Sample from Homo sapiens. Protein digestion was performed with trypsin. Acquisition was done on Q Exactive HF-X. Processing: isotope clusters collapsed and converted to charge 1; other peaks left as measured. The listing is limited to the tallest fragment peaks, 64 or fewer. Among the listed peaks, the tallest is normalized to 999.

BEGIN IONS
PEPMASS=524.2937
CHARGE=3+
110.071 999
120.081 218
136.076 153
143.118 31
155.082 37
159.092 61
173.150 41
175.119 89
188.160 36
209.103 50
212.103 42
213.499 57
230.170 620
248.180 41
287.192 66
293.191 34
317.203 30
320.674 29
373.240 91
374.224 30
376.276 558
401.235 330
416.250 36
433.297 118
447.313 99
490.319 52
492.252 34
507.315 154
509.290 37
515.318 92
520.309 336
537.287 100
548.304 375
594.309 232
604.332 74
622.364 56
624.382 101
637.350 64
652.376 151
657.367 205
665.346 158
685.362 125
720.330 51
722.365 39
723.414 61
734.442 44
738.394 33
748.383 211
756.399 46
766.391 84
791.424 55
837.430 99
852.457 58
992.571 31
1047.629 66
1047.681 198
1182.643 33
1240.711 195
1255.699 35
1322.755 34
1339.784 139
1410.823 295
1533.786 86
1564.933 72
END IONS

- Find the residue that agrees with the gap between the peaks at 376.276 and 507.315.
  Subtraction gives 131.039, which matches the residue mass of methionine (M) (131.040).

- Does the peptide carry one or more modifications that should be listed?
  Yes, the peptide has a TMT 6/10/11-plex tag on the N-terminus and a TMT 6/10/11-plex tag on K11.

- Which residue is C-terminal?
  Lysine, K.

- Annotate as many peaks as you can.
    136.076 Y immonium
  230.170 cleaved tag
  317.203 b(1)
  374.224 b(2)
  376.276 y(1)
  507.315 y(2)
  509.290 a(3)
  537.287 b(3)
  594.309 b(4)
  604.332 y(3)-NH3
  637.350 a(5)
  665.346 b(5)
  734.442 y(4)
  738.394 a(6)
  748.383 b(6)-H2O
  766.391 b(6)
  837.430 b(7)

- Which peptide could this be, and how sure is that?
  1. [TMT6plex]-SGYGATALNMK[TMT6plex]	99%

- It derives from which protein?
  NAD(P)H oxidoreductase RTN4IP1, mitochondrial (RTN4IP1, Q8WWV3), residues 92 to 102.

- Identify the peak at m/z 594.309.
  Peak m/z 594.309 -> b(4): the first 4 residues (SGYG), charge 1+.

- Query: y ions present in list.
  y1, y2 and y4.